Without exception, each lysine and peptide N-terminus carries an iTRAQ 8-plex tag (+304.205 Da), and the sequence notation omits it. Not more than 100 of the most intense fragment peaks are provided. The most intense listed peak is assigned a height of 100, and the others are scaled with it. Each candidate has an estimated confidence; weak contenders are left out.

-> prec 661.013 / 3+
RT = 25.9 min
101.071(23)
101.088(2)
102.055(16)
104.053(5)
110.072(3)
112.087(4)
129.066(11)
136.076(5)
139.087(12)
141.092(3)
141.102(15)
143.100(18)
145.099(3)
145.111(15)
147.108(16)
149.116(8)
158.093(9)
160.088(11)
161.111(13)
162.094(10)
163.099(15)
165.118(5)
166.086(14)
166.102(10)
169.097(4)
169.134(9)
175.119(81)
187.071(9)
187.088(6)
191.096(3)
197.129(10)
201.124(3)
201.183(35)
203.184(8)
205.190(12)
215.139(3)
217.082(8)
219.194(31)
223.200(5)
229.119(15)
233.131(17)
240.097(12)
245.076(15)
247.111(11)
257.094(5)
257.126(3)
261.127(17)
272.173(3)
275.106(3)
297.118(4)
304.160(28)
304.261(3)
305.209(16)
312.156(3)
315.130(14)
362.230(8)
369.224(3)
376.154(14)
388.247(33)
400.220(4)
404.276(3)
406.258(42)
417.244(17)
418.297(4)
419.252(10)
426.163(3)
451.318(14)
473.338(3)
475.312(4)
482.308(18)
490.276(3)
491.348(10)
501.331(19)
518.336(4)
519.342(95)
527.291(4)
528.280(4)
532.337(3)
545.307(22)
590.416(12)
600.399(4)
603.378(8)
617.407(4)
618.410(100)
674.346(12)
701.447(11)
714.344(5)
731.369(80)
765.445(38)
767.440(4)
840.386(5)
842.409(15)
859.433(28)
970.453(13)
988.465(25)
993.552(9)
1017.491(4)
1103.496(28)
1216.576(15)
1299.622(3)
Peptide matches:
* TLVM(+15.99)LDEQGEQLER, 99%
Mods: oxidation on M4
Theoretical neutral mass: 1980.0141 Da
Bond coverage: 13 of 13
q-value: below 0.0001
Measured neutral mass: 1980.017 Da
Ions assigned: y1 +R = 175.119, y2 +E = 304.160, y3 +L = 417.244, y4 +Q = 545.307, y5 +E = 674.346, y6 +G = 731.369, y7 +Q = 859.433, y8 +E = 988.465, y9 +D = 1103.496, y10 +L = 1216.576, b1 +T = 406.258, b2 +L = 519.342, b3 +V = 618.410, b4 +M(+15.99) = 765.445, b6 +LD = 993.552, y1-NH3 = 158.093, y3-NH3 = 400.220, y4-H2O = 527.291, y4-NH3 = 528.280, y6-NH3 = 714.344, y7-NH3 = 842.409, y8-H2O = 970.453, y11-CH4SO = 1299.622, b2-H2O = 501.331, b3-H2O = 600.399, b4-CH4SO = 701.447, a2 = 491.348, a3 = 590.416, int GE = 187.071, int LD-CO = 201.124, int DE-CO = 217.082, int LD = 229.119, int M(+15.99)L-CO = 233.131, int DE = 245.076, int VM(+15.99) = 247.111, int M(+15.99)L = 261.127, int EQG-H2O = 297.118, int EQG = 315.130, int M(+15.99)LD = 376.154, imm. Q = 101.071, imm. E = 102.055, imm. M = 104.053, imm. R-NH3 = 112.087, whole tag = 305.209

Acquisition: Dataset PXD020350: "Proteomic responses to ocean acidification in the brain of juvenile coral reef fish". Sample organism: Acanthochromis polyacanthus. Sample conditions: material: whole brain; time: juvenile, 5 weeks old; extract: protein, tryptic peptides, SCX fractionated; mixed channels: control and elevated CO2 (short-term, long-term, inter-generational) for sensitive and tolerant parental phenotypes. Proteolysis was carried out with trypsin. MS used: Q Exactive HF.